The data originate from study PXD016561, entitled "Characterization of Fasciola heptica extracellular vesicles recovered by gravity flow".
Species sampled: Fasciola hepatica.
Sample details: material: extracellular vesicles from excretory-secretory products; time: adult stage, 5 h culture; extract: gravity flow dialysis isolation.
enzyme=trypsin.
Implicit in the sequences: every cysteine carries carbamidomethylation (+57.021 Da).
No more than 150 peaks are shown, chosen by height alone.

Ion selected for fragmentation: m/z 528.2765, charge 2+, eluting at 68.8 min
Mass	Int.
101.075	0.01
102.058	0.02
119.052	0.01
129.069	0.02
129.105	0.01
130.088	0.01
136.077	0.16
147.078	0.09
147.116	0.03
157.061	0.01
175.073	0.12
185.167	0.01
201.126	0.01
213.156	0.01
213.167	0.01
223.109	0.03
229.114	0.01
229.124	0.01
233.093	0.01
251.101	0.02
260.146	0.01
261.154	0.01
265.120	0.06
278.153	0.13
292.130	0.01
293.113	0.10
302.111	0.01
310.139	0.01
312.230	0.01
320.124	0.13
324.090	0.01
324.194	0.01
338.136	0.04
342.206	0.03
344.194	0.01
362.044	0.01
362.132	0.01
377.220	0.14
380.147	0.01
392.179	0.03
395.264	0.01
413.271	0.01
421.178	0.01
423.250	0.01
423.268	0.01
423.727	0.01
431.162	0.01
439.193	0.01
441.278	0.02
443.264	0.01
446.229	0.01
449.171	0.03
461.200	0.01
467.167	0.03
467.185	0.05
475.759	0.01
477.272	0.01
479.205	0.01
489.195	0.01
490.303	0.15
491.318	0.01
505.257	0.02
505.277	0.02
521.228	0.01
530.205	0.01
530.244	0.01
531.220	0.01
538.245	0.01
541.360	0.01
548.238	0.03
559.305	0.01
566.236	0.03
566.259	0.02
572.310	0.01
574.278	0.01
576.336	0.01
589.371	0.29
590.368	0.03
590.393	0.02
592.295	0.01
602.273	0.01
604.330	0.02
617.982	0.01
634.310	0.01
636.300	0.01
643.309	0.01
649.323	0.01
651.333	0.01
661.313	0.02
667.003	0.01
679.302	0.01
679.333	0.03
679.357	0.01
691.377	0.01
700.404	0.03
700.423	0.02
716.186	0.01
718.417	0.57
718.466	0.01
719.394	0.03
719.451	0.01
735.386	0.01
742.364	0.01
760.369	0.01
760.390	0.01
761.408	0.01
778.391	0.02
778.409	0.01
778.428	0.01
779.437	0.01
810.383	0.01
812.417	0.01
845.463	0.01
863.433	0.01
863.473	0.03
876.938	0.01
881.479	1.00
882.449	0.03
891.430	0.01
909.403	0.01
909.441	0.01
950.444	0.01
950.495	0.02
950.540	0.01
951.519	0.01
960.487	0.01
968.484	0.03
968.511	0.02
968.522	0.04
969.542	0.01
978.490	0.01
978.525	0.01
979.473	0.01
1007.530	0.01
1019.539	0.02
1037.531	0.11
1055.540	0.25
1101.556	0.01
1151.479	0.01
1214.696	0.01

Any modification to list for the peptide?
No, none.

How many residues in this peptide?
Length: 9 residues.

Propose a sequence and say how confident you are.
* SSYEVLVMK (near certain)

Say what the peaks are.
278.153 -> y2; 377.220 -> y3; 490.303 -> y4; 589.371 -> y5; 718.417 -> y6; 881.479 -> y7; 968.511 -> y8; 175.073 -> b2; 338.136 -> b3; 467.185 -> b4; 566.236 -> b5; 679.333 -> b6; 778.391 -> b7; 909.441 -> b8; 130.088 -> y1-17; 700.404 -> y6-18; 863.473 -> y7-18; 950.495 -> y8-18; 475.759 -> y8-18^2+; 157.061 -> b2-18; 320.124 -> b3-18; 449.171 -> b4-18; 548.238 -> b5-18; 661.313 -> b6-18; 760.390 -> b7-18; 891.430 -> b8-18; 147.078 -> a2; 310.139 -> a3; 651.333 -> a6; 1055.540 -> p; 223.109 -> SY-28 internal; 233.093 -> SY-18 internal; 251.101 -> SY internal; 265.120 -> YE-28 internal; 293.113 -> YE internal; 312.230 -> VLV internal; 362.132 -> SYE-18 internal; 380.147 -> SYE internal; 392.179 -> YEV internal; 443.264 -> VLVM internal; 136.077 -> Y immonium

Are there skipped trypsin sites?
It has none.

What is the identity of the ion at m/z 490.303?
The peak at m/z 490.303 is y4: the last 4 residues (LVMK), charge 1+.